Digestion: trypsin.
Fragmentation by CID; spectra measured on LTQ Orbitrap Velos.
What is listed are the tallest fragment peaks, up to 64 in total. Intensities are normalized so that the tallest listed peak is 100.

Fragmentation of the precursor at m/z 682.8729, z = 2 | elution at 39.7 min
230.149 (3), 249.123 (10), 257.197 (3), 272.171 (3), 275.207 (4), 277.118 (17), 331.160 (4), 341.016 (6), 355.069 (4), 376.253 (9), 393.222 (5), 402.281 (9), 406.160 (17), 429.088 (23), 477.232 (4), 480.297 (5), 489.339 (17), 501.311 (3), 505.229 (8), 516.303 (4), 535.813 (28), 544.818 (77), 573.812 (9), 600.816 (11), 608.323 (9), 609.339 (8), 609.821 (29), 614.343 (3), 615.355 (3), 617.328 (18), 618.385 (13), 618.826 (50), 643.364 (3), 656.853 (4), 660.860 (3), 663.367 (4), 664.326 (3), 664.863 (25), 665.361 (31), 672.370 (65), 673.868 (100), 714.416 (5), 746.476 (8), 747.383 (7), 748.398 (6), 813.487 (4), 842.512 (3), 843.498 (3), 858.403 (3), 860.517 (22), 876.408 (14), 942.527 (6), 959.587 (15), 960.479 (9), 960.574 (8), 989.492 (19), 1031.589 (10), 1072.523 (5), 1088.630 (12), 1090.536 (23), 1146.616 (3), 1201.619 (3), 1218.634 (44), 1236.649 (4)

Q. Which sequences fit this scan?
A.
#1 FEEVNKELTKK	99%

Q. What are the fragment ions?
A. 275.207: y2, 376.253: y3, 489.339: y4, 618.385: y5, 746.476: y6, 860.517: y7, 959.587: y8, 480.297: y8^2, 1088.630: y9, 544.818: y9^2, 609.339: y10^2, 277.118: b2, 406.160: b3, 505.229: b4, 876.408: b7, 989.492: b8, 1090.536: b9, 1218.634: b10, 609.821: b10^2, 257.197: y2-18, 842.512: y7-18, 843.498: y7-17, 535.813: y9-18^2, 858.403: b7-18, 1072.523: b9-18, 600.816: b10-18^2, 249.123: a2, 477.232: a4, 673.868: precursor-18^2, 230.149: int. TK

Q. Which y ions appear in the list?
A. y2, y3, y4, y5, y6, y7, y8, y9 and y10.

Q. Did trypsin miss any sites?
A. Missed after K6 and K10; count 2.

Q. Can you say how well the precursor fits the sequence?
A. Calculated m/z 682.8746 implies an error of -2.6 ppm.